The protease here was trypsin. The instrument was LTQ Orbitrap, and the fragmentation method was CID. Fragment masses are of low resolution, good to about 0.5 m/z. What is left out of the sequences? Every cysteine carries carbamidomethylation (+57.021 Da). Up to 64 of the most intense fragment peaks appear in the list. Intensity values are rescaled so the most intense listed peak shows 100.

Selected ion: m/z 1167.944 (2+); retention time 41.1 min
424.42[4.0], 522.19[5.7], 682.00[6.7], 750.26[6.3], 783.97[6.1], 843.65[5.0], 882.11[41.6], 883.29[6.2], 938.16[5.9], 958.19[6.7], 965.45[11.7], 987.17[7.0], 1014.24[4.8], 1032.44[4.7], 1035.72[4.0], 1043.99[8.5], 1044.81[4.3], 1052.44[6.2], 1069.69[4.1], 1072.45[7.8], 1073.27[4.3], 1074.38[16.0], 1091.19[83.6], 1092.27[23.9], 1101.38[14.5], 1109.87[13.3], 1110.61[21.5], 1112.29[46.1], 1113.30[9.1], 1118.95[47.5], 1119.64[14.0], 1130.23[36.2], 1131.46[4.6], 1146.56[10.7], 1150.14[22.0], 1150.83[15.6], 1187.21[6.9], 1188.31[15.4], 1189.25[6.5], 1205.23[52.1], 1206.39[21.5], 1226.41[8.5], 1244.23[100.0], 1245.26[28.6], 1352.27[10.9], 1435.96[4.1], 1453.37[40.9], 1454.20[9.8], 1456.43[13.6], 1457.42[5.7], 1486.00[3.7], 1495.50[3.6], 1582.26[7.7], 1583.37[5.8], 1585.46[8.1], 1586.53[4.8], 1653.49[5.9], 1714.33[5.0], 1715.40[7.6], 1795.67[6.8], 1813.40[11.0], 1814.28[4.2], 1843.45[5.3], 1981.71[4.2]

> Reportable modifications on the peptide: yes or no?
Yes: phosphorylation on S3.

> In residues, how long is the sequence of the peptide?
19 amino acid residues.

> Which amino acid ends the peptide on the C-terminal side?
Aspartate, D.

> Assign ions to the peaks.
522.19 (b(4)); 682.00 (b(5)); 882.11 (b(7)); 883.29 (b(7) isotope); 1032.44 (b(9)-H3PO4); 1052.44 (b(18)-H3PO4++); 1091.19 (y(9)); 1092.27 (y(9) isotope); 1101.38 (b(18)++); 1112.29 (b(9)-H2O); 1118.95 (precursor-H3PO4++); 1130.23 (b(9)); 1187.21 (y(10)-H2O); 1205.23 (y(10)); 1206.39 (y(10) isotope); 1226.41 (b(10)-H2O); 1244.23 (b(10)); 1245.26 (b(10) isotope); 1352.27 (y(11)); 1453.37 (y(12)); 1454.20 (y(12) isotope); 1456.43 (b(12)); 1457.42 (b(12) isotope); 1582.26 (y(13)); 1583.37 (y(13) isotope); 1585.46 (b(13)); 1586.53 (b(13) isotope); 1653.49 (y(14)); 1813.40 (y(15)); 1814.28 (y(15) isotope); 1843.45 (b(15)); 1981.71 (y(17)-H3PO4)

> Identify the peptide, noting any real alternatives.
RVS(ph)VCAETFNPDEEEEDND
Conf.: secure, 99%
Close rivals: nothing close

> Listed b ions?
b4, b5, b7, b9, b10, b12, b13, b15 and b18.